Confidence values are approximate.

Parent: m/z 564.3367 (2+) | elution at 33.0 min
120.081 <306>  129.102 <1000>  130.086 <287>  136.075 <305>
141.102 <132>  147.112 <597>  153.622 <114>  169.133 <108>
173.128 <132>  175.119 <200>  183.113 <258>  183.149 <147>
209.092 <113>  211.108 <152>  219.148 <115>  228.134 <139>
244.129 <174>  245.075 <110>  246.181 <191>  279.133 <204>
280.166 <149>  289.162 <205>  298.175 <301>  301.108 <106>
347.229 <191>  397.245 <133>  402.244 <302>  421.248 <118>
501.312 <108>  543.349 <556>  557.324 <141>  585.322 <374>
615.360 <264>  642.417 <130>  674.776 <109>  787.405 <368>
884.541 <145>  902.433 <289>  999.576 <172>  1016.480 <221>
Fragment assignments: 129.102 y(1)-H2O | 147.112 y(1) | 543.349 y(5) | 585.322 b(5) | 298.175 internal-PVT | 130.086 y(1)-NH3 | 246.181 y(2) | 347.229 y(3) | 244.129 b(2) | 999.576 y(9) | 280.166 internal-PVT-H2O | 884.541 y(8) | 557.324 a(5) | 397.245 internal-VPVT | 642.417 y(6)
ID: KDEIVPVTVK - 99%
Modified residues: none; Matched intensity: 50%; Neutral mass: 1126.659 Da; Specificity: one end was not made by the enzyme; Stretches of unproven order: E3-I4, P6-V7

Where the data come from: Sample conditions: organism: Clostridium kluyveri-dominated enrichment culture; material: cell pellet; medium: mineral medium. Digestion of the proteins employed trypsin. Acquired on Q Exactive with HCD.